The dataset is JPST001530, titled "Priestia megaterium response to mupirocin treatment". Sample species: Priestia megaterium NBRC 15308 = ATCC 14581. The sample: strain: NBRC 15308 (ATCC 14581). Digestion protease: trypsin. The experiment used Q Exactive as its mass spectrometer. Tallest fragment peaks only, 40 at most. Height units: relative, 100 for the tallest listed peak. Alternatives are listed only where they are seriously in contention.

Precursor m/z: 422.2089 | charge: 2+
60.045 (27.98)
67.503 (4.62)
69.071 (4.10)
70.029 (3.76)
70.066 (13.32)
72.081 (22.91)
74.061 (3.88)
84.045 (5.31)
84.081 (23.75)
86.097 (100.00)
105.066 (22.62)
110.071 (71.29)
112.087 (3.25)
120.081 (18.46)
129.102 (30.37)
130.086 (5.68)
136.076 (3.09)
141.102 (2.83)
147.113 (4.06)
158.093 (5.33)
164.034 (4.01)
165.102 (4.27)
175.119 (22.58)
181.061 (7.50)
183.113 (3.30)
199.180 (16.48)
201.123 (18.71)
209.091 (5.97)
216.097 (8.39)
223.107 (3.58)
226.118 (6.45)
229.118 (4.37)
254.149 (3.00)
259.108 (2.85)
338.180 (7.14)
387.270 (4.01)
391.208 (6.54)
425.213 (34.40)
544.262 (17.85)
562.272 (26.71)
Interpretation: [Gln->pyro-Glu]-QGIHSYR [99%]
Protein: Threonine--tRNA ligase (thrS, A0A0B6AR13); Residues: 349-355; Precursor neutral mass: 842.403 Da
Peak identities:
immonium S: 60.045
a1: 84.045
immonium L/I: 86.097
immonium H: 110.071
immonium R-NH3: 112.087
immonium Y: 136.076
y1-NH3: 158.093
y1: 175.119
a3: 254.149
y2: 338.180
y3: 425.213
y4-H2O: 544.262
y4: 562.272